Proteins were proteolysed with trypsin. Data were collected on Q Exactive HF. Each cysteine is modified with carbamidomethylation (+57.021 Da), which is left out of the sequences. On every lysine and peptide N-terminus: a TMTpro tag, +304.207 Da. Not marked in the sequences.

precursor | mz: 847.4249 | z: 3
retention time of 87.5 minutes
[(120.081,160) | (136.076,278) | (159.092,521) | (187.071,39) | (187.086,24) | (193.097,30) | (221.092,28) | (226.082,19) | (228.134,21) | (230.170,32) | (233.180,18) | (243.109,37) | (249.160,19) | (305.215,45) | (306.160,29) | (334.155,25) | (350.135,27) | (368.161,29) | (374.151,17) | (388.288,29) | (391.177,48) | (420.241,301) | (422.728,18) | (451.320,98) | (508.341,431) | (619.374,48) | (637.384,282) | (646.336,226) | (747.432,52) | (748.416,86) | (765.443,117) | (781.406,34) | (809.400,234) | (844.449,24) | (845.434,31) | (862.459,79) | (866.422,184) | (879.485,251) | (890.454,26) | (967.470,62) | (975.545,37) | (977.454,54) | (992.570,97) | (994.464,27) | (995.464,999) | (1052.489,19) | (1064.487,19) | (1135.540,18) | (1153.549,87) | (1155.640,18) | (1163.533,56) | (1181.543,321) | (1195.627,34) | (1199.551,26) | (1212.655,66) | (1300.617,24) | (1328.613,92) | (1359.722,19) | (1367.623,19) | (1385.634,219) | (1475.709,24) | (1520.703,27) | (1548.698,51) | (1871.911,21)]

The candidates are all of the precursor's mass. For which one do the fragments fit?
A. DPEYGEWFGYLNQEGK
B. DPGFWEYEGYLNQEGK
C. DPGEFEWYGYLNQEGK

A, which is DPEYGEWFGYLNQEGK. Per candidate, the matched b and y ions number 18 for A, 13 for B and 13 for C.

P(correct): 99%
Peaks accounted for:
451.32	y1
508.34	y2
637.38	y3
765.44	y4
879.49	y5
992.57	y6
1155.64	y7
1212.66	y8
1359.72	y9
420.24	b1
646.34	b3
809.40	b4
866.42	b5
995.46	b6
1181.54	b7
1328.61	b8
1385.63	b9
1548.70	b10
619.37	y3-H2O
747.43	y4-H2O
748.42	y4-NH3
862.46	y5-NH3
975.55	y6-NH3
1195.63	y8-NH3
977.45	b6-H2O
1163.53	b7-H2O
1367.62	b9-H2O
781.41	a4
967.47	a6
1153.55	a7
1300.62	a8
1520.70	a10
187.07	int(GE)
193.10	int(YG-CO)
221.09	int(YG)
228.13	int(LN)
243.11	int(NQ)
306.16	int(WF-CO)
334.16	int(WF)
350.14	int(EYG)
368.16	int(FGY)
391.18	int(WFG)
120.08	immonium F
136.08	immonium Y
159.09	immonium W
305.22	cleaved tag